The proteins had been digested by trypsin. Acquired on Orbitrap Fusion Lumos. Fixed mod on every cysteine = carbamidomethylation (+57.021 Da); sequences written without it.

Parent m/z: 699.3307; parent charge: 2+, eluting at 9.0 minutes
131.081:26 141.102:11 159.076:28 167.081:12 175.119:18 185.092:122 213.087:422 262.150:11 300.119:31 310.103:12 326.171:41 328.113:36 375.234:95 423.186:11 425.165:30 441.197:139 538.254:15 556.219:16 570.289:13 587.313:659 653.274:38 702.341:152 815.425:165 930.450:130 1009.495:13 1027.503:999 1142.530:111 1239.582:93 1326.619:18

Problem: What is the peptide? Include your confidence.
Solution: {"ASPDPDLDPDLSR": "99%"}

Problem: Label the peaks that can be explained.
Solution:
131.081 → a2
159.076 → b2
167.081 → internal SP-H2O
175.119 → y1
185.092 → internal SP
213.087 → internal PD
262.150 → y2
300.119 → internal SPD
326.171 → internal PDL
328.113 → internal DPD
375.234 → y3
425.165 → internal PDPD
441.197 → internal DPDL
538.254 → internal PDPDL
570.289 → y5-NH3
587.313 → y5
653.274 → internal PDPDLD
702.341 → y6
815.425 → y7
930.450 → y8
1009.495 → y9-H2O
1027.503 → y9
1142.530 → y10
1239.582 → y11
1326.619 → y12

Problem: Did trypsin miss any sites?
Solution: No, none.

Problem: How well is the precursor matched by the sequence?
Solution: The calculated m/z is 699.3308, so the error is -0.1 ppm.

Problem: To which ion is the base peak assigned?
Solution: The identity of the m/z 1027.503 peak is y9: the last 9 residues (PDLDPDLSR), charge 1+.

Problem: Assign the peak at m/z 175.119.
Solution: m/z 175.119 corresponds to y1, i.e. the last residue (R), charge 1+.